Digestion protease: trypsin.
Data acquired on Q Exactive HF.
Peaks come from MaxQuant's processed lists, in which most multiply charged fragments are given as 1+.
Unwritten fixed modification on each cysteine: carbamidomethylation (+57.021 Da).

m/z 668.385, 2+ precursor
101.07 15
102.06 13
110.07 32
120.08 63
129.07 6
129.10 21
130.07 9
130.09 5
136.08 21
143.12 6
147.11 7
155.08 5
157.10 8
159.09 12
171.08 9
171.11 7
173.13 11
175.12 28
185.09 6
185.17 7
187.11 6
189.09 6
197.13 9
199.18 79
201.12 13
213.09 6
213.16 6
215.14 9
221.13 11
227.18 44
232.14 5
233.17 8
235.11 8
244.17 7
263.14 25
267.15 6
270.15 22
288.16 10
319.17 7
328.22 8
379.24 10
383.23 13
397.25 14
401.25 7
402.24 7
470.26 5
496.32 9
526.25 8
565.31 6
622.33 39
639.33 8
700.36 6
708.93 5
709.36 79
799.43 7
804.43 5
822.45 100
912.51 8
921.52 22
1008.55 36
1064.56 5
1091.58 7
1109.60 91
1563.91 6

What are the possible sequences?
LITSVLSGFVSGR (prob. 99%)

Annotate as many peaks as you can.
120.08: imm(F), 171.08: int. TS-18, 173.13: int. LS-28, 175.12: y1, 185.17: int. VL-28, 187.11: int. SV, 189.09: int. TS, 197.13: int. IT-18, 199.18: a2, 201.12: int. LS, 213.16: int. VL, 215.14: int. IT, 227.18: b2, 232.14: y2, 270.15: int. TSV-18, 288.16: int. TSV, 319.17: y3, 328.22: b3, 397.25: b4-18, 496.32: b5-18, 565.31: y5, 622.33: y6, 709.36: y7, 822.45: y8, 921.52: y9, 1008.55: y10, 1109.60: y11

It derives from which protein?
Enterobactin exporter EntS (SRIMR7_00920, A0ABY3YRZ5), residues 47 to 59.